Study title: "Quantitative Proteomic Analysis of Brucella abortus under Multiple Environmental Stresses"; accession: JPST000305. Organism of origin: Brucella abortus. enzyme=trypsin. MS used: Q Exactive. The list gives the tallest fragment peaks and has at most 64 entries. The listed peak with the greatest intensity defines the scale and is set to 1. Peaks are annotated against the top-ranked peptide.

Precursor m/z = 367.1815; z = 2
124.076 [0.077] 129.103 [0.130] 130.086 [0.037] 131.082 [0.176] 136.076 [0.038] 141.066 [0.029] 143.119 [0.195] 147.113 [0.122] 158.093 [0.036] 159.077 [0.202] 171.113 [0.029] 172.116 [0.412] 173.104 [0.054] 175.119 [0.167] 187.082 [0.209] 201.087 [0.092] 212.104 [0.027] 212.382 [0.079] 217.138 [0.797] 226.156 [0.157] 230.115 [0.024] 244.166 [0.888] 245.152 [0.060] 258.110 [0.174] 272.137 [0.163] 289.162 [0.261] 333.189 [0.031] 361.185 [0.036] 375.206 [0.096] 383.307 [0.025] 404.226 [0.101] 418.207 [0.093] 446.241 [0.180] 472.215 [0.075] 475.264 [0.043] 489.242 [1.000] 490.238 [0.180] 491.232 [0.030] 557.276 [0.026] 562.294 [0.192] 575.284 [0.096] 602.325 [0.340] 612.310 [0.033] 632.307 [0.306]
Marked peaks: 129.103 [y1-H2O+], 130.086 [y1-NH3+], 131.082 [a2+], 141.066 [b2-H2O+], 147.113 [y1+], 159.077 [b2+], 226.156 [y2-H2O+], 244.166 [y2+], 258.110 [int(GEA)], 375.206 [y3+], 446.241 [y4+], 557.276 [y5-H2O+], 575.284 [y5+], 632.307 [y6+]
Putative peptide: TGEAMPK - 0.99
Mods: none; Calculated monoisotopic mass: 732.3476 Da; Error: +1.1 ppm; Intensity explained: 35%; Backbone bonds with an ion: 6 of 6; Protein match: Dcp, peptidyl-dipeptidase Dcp (dcp, Q578Z9); Location: 527-533; Species: Brucella abortus